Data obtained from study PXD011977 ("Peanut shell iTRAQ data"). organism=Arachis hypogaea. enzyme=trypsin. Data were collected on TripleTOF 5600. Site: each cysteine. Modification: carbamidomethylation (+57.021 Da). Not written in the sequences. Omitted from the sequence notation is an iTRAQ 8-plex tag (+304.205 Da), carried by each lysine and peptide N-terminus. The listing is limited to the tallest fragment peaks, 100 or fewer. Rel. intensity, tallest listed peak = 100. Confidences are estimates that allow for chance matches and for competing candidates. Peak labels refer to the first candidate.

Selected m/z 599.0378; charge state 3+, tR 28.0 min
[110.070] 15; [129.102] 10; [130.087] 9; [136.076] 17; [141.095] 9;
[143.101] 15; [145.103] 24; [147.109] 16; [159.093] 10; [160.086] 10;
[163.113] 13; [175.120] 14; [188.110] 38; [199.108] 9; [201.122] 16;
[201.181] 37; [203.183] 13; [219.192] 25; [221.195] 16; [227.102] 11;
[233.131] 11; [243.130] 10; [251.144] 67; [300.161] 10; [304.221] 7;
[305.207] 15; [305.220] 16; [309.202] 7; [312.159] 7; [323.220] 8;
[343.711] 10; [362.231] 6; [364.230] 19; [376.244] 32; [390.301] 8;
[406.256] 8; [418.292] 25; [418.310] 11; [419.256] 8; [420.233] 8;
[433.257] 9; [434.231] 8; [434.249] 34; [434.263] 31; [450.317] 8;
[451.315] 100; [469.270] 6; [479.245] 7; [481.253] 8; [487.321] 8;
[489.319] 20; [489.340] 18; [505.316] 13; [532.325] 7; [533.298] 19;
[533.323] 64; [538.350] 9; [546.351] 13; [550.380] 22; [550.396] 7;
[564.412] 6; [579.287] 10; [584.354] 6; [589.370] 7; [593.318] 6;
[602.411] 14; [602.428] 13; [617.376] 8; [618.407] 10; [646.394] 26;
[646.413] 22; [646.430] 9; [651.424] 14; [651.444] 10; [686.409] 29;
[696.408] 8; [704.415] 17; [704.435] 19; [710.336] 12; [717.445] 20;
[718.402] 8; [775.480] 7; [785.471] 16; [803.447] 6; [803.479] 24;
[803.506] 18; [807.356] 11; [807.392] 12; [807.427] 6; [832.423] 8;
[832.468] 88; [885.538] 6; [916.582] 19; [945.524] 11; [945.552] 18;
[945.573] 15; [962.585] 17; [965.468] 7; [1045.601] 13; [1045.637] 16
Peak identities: 451.315 (y1), 550.380 (y2), 651.444 (y3), 418.292 (b1), 546.351 (b2), 617.376 (b3), 704.415 (b4), 803.506 (b5), 916.582 (b6), 1045.637 (b7), 686.409 (b4-H2O), 785.471 (b5-H2O), 390.301 (a1)
Rank 1: IQASVLEVTVK - confident
Molecular formula: C67[13C]14H143N19[15N]2O23
Intensity explained: 18%
Cleavages seen: 10 of 10
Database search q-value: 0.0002
From protein: C2 domain-containing protein (Ahy_A06g026665, A0A445CL95)
Measured neutral mass: 1794.092 Da